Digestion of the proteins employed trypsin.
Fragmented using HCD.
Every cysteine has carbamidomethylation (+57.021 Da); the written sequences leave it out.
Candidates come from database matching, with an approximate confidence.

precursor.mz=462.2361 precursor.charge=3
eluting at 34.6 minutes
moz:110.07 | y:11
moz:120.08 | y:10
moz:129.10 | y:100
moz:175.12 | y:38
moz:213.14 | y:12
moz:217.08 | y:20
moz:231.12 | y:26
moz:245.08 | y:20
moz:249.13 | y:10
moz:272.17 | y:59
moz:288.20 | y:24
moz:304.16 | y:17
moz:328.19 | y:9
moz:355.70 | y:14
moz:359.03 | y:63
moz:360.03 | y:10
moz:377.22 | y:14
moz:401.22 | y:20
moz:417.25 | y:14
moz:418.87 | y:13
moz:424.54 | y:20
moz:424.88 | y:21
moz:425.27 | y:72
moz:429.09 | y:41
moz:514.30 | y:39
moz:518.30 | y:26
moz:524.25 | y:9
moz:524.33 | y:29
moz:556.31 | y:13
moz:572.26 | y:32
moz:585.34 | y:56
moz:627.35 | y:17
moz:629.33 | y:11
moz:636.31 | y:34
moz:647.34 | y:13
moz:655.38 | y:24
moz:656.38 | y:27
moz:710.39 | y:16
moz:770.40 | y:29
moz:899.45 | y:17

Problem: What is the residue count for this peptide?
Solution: It has 11 residues.

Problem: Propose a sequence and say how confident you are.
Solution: IKDEQ[Deamidated]DMVHIR (confidence 99%)

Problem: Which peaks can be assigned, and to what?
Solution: immonium H = 110.07, y1 = 175.12, y3^2 = 213.14, y2 = 288.20, y5^2 = 328.19, y10^3 = 424.54, y10^3+i = 424.88, y3 = 425.27, y4 = 524.33, y9^2 = 572.26, y10^2 = 636.31, y5 = 655.38, y6 = 770.40, y7 = 899.45